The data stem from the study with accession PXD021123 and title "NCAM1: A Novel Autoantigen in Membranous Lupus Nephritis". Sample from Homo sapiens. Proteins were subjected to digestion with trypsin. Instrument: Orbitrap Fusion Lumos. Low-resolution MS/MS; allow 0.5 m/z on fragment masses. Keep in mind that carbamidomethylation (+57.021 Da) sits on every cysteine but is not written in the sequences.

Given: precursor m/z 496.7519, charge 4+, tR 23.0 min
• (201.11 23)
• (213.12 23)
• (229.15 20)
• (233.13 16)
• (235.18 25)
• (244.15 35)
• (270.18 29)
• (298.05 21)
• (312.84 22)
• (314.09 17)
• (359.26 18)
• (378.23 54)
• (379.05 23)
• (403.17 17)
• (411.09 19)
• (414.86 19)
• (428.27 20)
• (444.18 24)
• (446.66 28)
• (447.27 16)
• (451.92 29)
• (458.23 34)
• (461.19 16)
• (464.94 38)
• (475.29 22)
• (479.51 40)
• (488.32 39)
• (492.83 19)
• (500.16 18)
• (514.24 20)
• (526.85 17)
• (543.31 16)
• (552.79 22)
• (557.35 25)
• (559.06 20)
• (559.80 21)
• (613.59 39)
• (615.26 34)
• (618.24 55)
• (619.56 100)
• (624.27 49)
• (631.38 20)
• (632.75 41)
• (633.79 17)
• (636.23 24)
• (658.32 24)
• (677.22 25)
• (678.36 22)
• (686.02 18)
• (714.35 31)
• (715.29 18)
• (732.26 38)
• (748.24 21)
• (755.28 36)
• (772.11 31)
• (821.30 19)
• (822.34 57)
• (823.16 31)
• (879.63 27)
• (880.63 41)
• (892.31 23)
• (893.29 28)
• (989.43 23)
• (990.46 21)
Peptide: KPDTDYFKPHHCVALR
Probability: 99%
Mods: only the fixed ones; Monoisotopic mass: 1982.9785 Da; Backbone bonds with an ion: 11 of 15; Source protein: Secretory phospholipase A2 receptor (PLA2R1, Q13018); Residues: 1343-1358; Measured neutral mass: 1982.978 Da; Residues whose order the peaks leave open: P2-D3, F7-K8, A14-R16
What each peak is: 619.56 is y15+++, 822.34 is y13++, 618.24 is y5, 378.23 is y6++, 632.75 is y10++, 755.28 is y6, 615.26 is b10++, 458.23 is y4, 714.35 is y11++, 772.11 is y12++, 270.18 is y2-H2O or b5-H2O++, 446.66 is y7++, 557.35 is b5, 989.43 is y8, 892.31 is y7, 359.26 is y3